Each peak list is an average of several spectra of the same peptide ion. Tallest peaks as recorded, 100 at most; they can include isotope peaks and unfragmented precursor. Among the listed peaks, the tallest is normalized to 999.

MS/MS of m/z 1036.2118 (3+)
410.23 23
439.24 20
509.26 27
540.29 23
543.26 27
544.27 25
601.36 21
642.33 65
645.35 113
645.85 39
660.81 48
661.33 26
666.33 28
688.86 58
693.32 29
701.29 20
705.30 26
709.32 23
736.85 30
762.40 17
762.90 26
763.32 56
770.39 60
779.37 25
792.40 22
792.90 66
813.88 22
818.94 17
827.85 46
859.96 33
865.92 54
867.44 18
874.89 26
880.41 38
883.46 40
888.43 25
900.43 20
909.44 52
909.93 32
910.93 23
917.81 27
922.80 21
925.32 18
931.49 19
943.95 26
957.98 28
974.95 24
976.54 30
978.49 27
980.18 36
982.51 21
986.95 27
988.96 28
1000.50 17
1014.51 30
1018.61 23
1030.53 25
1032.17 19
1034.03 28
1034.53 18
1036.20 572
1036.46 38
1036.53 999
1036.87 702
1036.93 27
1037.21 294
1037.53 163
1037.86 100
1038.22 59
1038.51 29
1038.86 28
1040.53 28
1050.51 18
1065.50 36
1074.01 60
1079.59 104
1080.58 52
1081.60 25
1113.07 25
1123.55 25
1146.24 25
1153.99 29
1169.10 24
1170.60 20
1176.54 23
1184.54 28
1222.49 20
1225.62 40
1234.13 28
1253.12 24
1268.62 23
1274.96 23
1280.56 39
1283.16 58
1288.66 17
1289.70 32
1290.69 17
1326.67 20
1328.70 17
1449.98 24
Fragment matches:
- 540.29: y9++
- 543.26: b6
- 642.33: b7
- 645.35: y11++
- 645.85: y11++ 13C
- 688.86: y12++
- 762.40: y13++
- 762.90: y13++ 13C
- 770.39: b8
- 818.94: y14++
- 883.46: y7
- 976.54: y17++
- 982.51: y8
- 1030.53: prec-NH3+++
- 1034.03: y18++
- 1034.53: y18++ 13C
- 1036.20: prec+++
- 1036.53: prec+++ 13C
- 1036.87: prec+++ 13C2
- 1037.21: prec+++ 13C3
- 1040.53: b11
- 1079.59: y9
- 1080.58: y9 13C
- 1081.60: y9 13C2
- 1169.10: y21++
- 1289.70: y11
- 1290.69: y11 13C
Best match: LGN(+0.98)GISVQGNVDPAFLFSPLPVLTDEIHR
Probability correct: 0.85
Not ruled out: none of these, probability 0.15
Modified residues: deamidation on N3
Elemental formula: C141H220N36O43
Share of listed intensity explained: 60%
Bonds covered: 12 of 28
Order not fixed by the main ion series: L1-S6, G9-V11, P13-F15, P19-L20, L23-R29

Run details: The analysed material came from Zea mays. Ion dissociation was performed by CID.